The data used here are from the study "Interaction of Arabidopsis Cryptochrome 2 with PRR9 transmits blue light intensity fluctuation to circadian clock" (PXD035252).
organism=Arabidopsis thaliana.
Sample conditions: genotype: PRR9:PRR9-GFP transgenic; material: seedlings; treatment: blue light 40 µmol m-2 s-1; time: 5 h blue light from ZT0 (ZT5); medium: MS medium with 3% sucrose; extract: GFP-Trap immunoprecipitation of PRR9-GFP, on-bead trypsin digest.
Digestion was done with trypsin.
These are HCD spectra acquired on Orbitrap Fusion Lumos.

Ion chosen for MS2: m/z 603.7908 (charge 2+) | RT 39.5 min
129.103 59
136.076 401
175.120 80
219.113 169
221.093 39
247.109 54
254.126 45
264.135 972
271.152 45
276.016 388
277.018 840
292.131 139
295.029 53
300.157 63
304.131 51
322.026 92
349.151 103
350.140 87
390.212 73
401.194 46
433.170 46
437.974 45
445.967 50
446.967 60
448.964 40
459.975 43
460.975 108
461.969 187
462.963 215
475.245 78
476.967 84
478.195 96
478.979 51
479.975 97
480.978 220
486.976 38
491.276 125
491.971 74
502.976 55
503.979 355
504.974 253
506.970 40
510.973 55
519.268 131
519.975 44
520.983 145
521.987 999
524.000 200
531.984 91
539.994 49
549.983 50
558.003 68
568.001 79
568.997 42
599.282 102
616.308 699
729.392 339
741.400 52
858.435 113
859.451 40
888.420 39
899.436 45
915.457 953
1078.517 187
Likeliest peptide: (cam)-AYGELPENTR
Conf.: 80%
Next best: -
Observed mass: 1205.567 Da
Peak assignments: 136.076: imm Y | 175.120: y1 | 264.135: a2 | 292.131: b2 | 300.157: int(GEL) | 349.151: b3 | 390.212: y3 | 478.195: b4 | 599.282: y5-NH3 | 616.308: y5 | 729.392: y6 | 858.435: y7 | 915.457: y8 | 1078.517: y9